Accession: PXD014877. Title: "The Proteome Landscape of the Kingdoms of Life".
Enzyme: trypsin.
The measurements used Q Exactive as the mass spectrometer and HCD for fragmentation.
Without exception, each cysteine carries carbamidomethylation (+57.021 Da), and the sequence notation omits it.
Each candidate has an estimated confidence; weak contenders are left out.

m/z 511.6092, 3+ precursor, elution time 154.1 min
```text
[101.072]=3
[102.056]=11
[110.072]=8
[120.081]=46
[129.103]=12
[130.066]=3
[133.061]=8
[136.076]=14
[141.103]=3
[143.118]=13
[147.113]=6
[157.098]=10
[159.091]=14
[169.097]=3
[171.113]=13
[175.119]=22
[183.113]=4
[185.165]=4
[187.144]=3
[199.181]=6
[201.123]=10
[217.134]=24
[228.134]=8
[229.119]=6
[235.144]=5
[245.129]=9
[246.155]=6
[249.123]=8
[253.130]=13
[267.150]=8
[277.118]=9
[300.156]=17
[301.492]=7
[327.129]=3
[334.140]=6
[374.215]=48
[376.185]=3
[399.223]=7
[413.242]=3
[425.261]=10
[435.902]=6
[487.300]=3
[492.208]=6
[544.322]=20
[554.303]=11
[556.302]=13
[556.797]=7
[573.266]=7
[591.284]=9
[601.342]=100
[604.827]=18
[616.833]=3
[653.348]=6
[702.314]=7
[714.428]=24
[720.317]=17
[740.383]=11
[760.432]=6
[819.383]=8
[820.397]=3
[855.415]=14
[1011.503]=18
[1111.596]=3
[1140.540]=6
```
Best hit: AGSEFVEVIGGIGAAR
Confidence: 0.50
Next best: AGSEFVEVIGGLGAAR - 0.50
Leucine and isoleucine cannot be told apart here.
Neutral mass: 1531.806 Da
Peak labels (first sequence): a2 101.072; immonium E 102.056; immonium F 120.081; int(IG-CO) 143.118; int(IG) 171.113; y1 175.119; int(VE-CO) 201.123; int(IGG) 228.134; int(VE) 229.119; y2 246.155; int(EF-CO) 249.123; int(EF) 277.118; b4-H2O 327.129; y4 374.215; int(EFV) 376.185; int(EVIG) 399.223; y5 487.300; b5 492.208; y6 544.322; b6-H2O 573.266; b6 591.284; y7 601.342; b7-H2O 702.314; y8 714.428; b7 720.317; b8 819.383